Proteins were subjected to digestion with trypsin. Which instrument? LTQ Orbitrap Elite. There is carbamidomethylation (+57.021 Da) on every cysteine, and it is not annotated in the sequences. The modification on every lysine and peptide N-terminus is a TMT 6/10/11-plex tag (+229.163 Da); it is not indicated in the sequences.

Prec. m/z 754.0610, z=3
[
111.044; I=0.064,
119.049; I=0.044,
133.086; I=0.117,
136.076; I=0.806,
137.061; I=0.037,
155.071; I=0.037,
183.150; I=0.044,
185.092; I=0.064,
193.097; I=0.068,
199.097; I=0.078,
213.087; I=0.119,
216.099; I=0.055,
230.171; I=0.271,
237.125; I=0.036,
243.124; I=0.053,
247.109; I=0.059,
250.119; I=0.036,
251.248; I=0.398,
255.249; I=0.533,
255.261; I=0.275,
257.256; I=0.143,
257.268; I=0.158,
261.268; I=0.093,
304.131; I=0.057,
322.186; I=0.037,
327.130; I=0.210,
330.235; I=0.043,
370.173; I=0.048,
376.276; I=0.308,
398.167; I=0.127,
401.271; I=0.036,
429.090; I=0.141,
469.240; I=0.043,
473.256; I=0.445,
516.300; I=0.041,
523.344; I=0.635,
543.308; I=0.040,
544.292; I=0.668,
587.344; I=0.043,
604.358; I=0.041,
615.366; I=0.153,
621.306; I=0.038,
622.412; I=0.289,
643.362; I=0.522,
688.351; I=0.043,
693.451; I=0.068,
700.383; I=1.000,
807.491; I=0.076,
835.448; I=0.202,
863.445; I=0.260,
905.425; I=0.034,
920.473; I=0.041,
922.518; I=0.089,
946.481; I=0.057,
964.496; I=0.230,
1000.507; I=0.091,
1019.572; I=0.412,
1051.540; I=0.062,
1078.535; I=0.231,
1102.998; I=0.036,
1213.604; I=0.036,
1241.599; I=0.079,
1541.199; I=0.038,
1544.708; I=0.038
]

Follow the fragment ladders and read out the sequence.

The precursor m/z of 754.0610 at charge 3+ translates to a neutral mass of 2259.161 Da.

Here is the y series, read from the C-terminus and starting from water plus a proton (19.018):
y1 376.276: +357.258 = K(+229.16)
y2 523.344: +147.068 = F
y3 622.412: +99.068 = V
y4 693.451: +71.039 = A
y5 807.491: +114.040 = N
y6 922.518: +115.027 = D
y7 1019.572: +97.054 = P
Between the last y ion and the whole peptide (MH+): 1240.60 = residues not identified by this step

Reading the b ions from the N-terminus, with a proton (1.007) as the start:
b 473.256: +472.249 = a gap consistent with D + Q, or E + N, or G + W, after taking off the terminal +229.16
b 544.292: +71.036 = A
b 643.362: +99.070 = V
b 700.383: +57.021 = G
b 863.445: +163.062 = Y
b 964.496: +101.051 = T
b 1078.535: +114.039 = N
b 1241.599: +163.064 = Y

These steps get as far as <gap 472.249>AVGYTNYPDNAVFK, leaving the gaps open.

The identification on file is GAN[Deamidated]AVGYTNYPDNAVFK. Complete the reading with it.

The gap of 472.249 is [TMT6plex]-GAN[Deamidated], calculated 472.248.
The peptide's calculated mass is 2259.158 Da.

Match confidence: 95%
Peak assignments: {"136.076": "immonium Y", "185.092": "int PD-CO", "213.087": "int PD", "216.099": "int TN", "230.171": "intact tag", "327.130": "int PDN", "330.235": "a2", "376.276": "y1", "398.167": "int PDNA", "473.256": "b3", "516.300": "a4", "523.344": "y2", "544.292": "b4", "615.366": "a5", "622.412": "y3", "643.362": "b5", "693.451": "y4", "700.383": "b6", "807.491": "y5", "835.448": "a7", "863.445": "b7", "922.518": "y6", "946.481": "b8-H2O", "964.496": "b8", "1019.572": "y7", "1078.535": "b9", "1213.604": "a10", "1241.599": "b10"}